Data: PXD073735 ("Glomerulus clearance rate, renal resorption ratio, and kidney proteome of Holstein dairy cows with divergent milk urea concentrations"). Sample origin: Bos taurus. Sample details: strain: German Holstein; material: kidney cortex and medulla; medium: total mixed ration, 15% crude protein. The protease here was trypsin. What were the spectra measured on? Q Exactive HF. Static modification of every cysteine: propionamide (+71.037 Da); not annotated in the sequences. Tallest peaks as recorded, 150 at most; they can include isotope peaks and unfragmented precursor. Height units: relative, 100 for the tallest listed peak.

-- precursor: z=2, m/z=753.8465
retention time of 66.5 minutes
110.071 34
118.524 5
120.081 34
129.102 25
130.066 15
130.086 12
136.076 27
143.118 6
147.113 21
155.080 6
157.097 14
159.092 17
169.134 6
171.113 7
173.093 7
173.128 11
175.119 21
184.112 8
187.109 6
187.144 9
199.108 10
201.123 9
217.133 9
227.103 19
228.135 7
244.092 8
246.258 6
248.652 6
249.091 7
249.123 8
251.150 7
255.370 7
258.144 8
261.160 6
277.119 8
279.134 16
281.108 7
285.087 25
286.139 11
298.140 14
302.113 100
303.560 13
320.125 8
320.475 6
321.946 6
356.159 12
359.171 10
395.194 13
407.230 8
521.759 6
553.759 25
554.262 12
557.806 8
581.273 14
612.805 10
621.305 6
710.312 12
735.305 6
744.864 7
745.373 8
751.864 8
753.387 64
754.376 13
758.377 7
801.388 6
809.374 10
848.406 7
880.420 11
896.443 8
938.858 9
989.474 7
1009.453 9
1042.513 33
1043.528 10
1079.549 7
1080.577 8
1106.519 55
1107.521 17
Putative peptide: WDVPEAVEWM[Oxidation]TK - 0.99
Modifications: oxidation on M10
Molecular formula: C69H99N15O21S
Share of listed intensity explained: 38%
Cleavages seen: 9 of 11
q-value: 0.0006
From protein: Mitochondrial enolase superfamily member 1 (ENOSF1, Q2KIA9)
Residues: 255-266
Species: Bos taurus
Precursor neutral mass: 1505.678 Da
Order not shown by the fragments: W1-D2, M10-T11
Peak identities: y1-H2O at 129.102; y1-NH3 at 130.086; y1 at 147.113; imm. W at 159.092; int PEA at 298.140; b2 at 302.113; y3 at 395.194; y9-CH4SO²⁺ at 521.759; y9²⁺ at 553.759; y9²⁺ iso1 at 554.262; y4 at 581.273; y5 at 710.312; y6 at 809.374; y7 at 880.420; y8 at 1009.453; y9-CH4SO at 1042.513; y9 at 1106.519; y9 iso1 at 1107.521